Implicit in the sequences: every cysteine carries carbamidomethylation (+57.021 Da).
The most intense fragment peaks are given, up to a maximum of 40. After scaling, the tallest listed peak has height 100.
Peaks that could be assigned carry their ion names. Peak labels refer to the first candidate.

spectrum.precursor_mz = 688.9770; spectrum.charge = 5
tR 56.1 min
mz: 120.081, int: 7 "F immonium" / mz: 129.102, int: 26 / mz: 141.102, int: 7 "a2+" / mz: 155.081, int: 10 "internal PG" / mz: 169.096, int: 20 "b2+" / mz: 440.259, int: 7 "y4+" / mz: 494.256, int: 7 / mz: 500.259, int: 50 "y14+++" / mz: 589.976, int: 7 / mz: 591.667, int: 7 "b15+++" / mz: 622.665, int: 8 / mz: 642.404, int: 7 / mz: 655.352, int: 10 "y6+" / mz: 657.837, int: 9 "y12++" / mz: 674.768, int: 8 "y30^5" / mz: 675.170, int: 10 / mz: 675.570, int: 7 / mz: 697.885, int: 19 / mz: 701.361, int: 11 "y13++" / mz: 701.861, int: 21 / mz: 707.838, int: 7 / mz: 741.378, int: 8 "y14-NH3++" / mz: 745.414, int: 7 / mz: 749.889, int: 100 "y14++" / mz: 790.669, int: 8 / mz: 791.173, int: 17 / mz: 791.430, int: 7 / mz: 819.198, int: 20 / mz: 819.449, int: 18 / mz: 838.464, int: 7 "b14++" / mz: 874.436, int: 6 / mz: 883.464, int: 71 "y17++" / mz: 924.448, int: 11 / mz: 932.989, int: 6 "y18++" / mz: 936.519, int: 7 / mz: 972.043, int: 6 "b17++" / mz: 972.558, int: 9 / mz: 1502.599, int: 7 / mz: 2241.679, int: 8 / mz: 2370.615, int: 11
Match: APIFMRVPFLEFKVPGIPSGMETLKNTPAPR
Estimated probability: 90%
Alternatives: none close
Calculated monoisotopic mass: 3439.8512 Da | Mass error: -0.8 ppm | Matched intensity: 58% | Cleavages seen: 10 of 30 | Protein match: Sulfotransferase 1A2 (SULT1A2, P50226) | Location: 73-103 | Species: Homo sapiens | Precursor neutral mass: 3439.849 Da | Stretches of unproven order: I3-K13, G16-I17, G20-K25, N26-T27, P28-R31

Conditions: The sample was prepared from Homo sapiens. Protein digestion was performed with trypsin. Precursor fragmentation: HCD.